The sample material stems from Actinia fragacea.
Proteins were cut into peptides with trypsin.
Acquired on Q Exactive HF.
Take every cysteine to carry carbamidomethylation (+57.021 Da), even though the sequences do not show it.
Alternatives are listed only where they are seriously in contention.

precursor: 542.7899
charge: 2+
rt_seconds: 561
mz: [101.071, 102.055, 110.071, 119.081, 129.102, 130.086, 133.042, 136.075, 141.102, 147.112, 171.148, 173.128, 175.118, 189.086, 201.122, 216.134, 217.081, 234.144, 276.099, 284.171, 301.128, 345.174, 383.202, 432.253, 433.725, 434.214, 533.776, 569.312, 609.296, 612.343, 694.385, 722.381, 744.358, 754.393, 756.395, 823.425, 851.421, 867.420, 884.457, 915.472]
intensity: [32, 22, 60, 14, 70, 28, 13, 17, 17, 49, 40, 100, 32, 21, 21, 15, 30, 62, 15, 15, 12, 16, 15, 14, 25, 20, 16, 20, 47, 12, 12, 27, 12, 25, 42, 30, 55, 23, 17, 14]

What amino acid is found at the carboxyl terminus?
Residue: lysine (K).

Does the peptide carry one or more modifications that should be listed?
Nope.

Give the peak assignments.
102.055 imm(E), 129.102 y(1)-H2O+, 130.086 y(1)-NH3+, 147.112 y(1)+, 216.134 y(2)-H2O+, 234.144 y(2)+, 345.174 y(3)-H2O+, 383.202 b(3)+, 533.776 precursor-H2O++, 609.296 b(5)+, 694.385 a(6)+, 722.381 b(6)+, 823.425 a(7)+, 851.421 b(7)+

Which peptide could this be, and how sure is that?
1. RPEPEIESK (90%)

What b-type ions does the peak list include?
b3, b5, b6 and b7.